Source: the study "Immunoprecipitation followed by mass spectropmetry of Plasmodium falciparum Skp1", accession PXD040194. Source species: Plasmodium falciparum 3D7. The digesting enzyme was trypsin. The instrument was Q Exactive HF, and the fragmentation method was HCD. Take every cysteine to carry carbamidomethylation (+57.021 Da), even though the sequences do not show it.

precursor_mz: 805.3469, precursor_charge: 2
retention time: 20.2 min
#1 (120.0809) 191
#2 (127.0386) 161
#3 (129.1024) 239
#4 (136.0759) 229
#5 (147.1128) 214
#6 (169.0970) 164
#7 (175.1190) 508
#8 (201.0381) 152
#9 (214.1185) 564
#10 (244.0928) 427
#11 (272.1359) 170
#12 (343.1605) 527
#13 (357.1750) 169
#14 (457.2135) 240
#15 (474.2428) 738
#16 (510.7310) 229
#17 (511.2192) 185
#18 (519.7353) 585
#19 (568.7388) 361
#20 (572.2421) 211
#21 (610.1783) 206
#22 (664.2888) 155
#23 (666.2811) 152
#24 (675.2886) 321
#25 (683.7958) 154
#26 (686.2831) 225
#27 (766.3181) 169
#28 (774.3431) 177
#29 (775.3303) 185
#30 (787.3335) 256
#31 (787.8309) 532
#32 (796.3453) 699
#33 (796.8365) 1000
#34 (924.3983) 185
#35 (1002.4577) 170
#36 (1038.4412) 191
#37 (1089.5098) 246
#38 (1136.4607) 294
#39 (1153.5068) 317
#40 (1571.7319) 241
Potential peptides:
* NENVDIIANDQGNR with a calcium ion in place of two protons (+37.947 Da) (unlocalised)	0.40
Annotated peaks:
175.1190,y1
214.1185,NV internal
244.0928,b2
272.1359,y2-NH3
343.1605,ENV internal
457.2135,y4-NH3
474.2428,y4
568.7388,y10-NH3^2
572.2421,y5-NH3
610.1783,b5
675.2886,y12-NH3^2
683.7958,y12^2
686.2831,y6-NH3
774.3431,y7
796.3453,precursor-H2O^2
796.8365,precursor-NH3^2
1136.4607,b10
1153.5068,y10